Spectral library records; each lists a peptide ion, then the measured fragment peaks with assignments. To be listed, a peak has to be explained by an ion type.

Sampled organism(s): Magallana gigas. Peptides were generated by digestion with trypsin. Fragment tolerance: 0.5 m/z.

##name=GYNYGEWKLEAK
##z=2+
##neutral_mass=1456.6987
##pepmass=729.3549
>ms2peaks
218.1 | 13.9 = y2
335.3 | 12.4 = b3
460.3 | 30.1 = y4
562.4 | 32.5 = y9^2
588.4 | 24.1 = y5
619.4 | 94.5 = y10^2
667.2 | 13.1 = b6-17
684.1 | 23.2 = b6
720.1 | 60.1 = precursor-18^2
774.4 | 51.5 = y6
775.5 | 12.4 = y6 isotope
853.3 | 18.8 = b7-17
903.5 | 15.8 = y7
960.5 | 100.0 = y8
961.5 | 41.8 = y8 isotope
1111.4 | 19.6 = b9
1123.5 | 29.3 = y9
1124.5 | 19.5 = y9 isotope
1237.6 | 13.9 = y10
1240.5 | 67.3 = b10
1241.5 | 43.9 = b10 isotope
1311.5 | 15.5 = b11
1312.6 | 14.5 = b11 isotope
$$$$
Conf.: 99%

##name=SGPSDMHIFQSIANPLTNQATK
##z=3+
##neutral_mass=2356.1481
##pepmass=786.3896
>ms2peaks
437.0 | 24.9 = y8^2
561.3 | 17.2 = y5
594.3 | 26.1 = b11^2
641.8 | 34.1 = b12-18^2
651.0 | 25.5 = b12^2
662.4 | 17.1 = y6
677.5 | 34.2 = b13-18^2 or y18^3
686.4 | 68.7 = b13^2
743.5 | 95.0 = b14^2
775.5 | 32.9 = y7
872.5 | 100.0 = y8
873.5 | 35.5 = y8 isotope
899.2 | 18.9 = b17^2
969.6 | 11.7 = y9-17
986.5 | 59.6 = y9
987.4 | 20.3 = y9 isotope
1020.1 | 26.8 = b19^2
1055.7 | 20.4 = b20^2
1057.5 | 49.1 = y10
1100.5 | 11.7 = b10
1106.1 | 27.0 = b21^2
$$$$
Conf.: 99%

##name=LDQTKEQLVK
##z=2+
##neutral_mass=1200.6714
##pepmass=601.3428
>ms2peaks
246.2 | 7.3 = y2
458.3 | 8.8 = b4
478.6 | 89.4 = b8^2 or y8-18^2
487.4 | 44.9 = y4 or y8^2
544.9 | 50.5 = y9^2
586.4 | 9.4 = b5
592.6 | 100.0 = precursor-18^2
616.4 | 20.2 = y5
617.3 | 5.3 = y5 isotope
715.4 | 10.3 = b6
744.5 | 16.2 = y6
843.4 | 5.1 = b7
845.6 | 21.0 = y7
846.6 | 11.7 = y7 isotope
956.5 | 12.4 = b8
957.5 | 5.9 = b8 isotope
1055.5 | 23.1 = b9
1056.5 | 13.5 = b9 isotope
$$$$
Conf.: 99%